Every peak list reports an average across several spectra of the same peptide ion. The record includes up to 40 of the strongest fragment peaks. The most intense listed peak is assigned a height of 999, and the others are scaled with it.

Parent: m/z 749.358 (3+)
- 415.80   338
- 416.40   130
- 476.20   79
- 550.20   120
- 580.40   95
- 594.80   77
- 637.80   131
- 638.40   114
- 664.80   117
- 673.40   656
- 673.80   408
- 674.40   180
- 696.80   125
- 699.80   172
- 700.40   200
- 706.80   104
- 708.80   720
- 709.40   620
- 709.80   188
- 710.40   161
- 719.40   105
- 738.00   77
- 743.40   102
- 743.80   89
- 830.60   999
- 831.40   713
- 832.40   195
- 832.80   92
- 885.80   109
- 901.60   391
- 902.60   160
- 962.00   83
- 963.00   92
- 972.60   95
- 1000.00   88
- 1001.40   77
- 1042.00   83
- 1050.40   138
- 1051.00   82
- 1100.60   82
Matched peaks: 476.20: y4, 830.60: y7, 415.80: y7²⁺, 901.60: y8, 972.60: y9, 580.40: b11²⁺, 637.80: b12²⁺, 673.40: b13²⁺, 708.80: b14²⁺, 1000.00: b19²⁺ or y19-H2O²⁺, 743.80: prec-H2O³⁺, 902.60: y8 iso1
First choice: TQM[Oxidation]GGQVNVEVDAAPQEDLTK
Probability: 90%
Alternatives: none
Mods: oxidation on M3
Molecular formula: C92H152N26O37S
Theoretical neutral mass: 2245.0532 Da
Share of listed intensity explained: 45%
Bond coverage: 5 of 20
Stretches of unproven order: T1-V11, P15-E17, D18-K21

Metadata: The biological material was derived from Danio rerio. Fragmentation mode: CID. Fragments were measured at unit resolution, so match them within 0.5 m/z.